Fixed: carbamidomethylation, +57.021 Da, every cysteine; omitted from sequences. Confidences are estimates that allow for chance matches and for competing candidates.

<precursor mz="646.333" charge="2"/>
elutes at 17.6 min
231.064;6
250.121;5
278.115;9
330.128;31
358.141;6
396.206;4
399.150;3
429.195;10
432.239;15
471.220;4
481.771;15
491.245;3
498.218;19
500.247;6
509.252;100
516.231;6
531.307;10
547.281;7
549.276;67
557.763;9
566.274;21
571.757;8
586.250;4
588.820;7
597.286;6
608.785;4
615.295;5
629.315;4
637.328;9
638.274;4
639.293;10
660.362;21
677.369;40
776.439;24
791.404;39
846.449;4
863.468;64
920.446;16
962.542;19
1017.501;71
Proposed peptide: DDVVSVKPGYGR
Confidence in the match: 99%
Calculated monoisotopic mass: 1290.6568 Da
Bond coverage: 7 of 11
Protein match: Large ribosomal subunit protein bL9 (rplI, A0A444VSQ4)
Observed mass: 1290.651 Da
Ions assigned:
549.276: y5
863.468: y8
677.369: y6
330.128: b3
776.439: y7
962.542: y9
498.218: b5-H2O
432.239: y8 2+
481.771: y9 2+
429.195: b4
531.307: y10 2+
637.328: parent-H2O 2+
278.115: int. GYG
588.820: y11 2+
516.231: b5
231.064: b2
597.286: b6-H2O
615.295: b6
846.449: y8-NH3

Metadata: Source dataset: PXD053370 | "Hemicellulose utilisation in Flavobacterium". The material is from Flavobacterium sp. F52. Recorded for this sample: strain: DSM2064 (UW101); material: whole cells; medium: minimal A medium with glucose. Protein digestion was performed with trypsin. Spectra from Orbitrap Fusion.